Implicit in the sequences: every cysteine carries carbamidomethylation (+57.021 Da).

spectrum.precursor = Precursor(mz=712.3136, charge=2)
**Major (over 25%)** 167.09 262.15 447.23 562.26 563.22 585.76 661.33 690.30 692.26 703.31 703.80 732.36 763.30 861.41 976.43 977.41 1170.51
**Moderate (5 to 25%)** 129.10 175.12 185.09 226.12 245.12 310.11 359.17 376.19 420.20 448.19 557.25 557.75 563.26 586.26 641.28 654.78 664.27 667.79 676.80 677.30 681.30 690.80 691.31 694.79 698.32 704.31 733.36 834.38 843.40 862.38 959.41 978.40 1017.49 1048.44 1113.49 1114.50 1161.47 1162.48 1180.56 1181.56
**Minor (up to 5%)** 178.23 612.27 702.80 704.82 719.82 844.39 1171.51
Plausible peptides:
1. Y[Phospho]FIN[Deamidated]N[Deamidated]KNVSSR - about even
2. Y[Phospho]FINN[Deamidated]KN[Deamidated]VSSR - less likely
3. Y[Phospho]FIN[Deamidated]NKN[Deamidated]VSSR - less likely
Neutral mass: 1422.613 Da
Peaks accounted for for the leading candidate: y1 = 175.12 | y2 = 262.15 | y5 = 562.26 | y6 = 690.30 | y10 = 1180.56 | b6 = 862.38 | b7 = 976.43 | b9 = 1162.48 | y2-NH3 = 245.12 | b7-NH3 = 959.41 | a6 = 834.38 | precursor-H2O++ = 703.31 | b7 M+1 = 977.41 | y10 M+1 = 1181.56

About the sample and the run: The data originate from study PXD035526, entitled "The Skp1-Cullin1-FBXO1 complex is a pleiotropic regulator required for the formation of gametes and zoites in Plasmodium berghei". The analysed material came from Plasmodium berghei anka. Recorded for this sample: strain: ANKA; extract: anti-HA co-immunoprecipitation. Expect fragment mass errors of up to 0.5 m/z.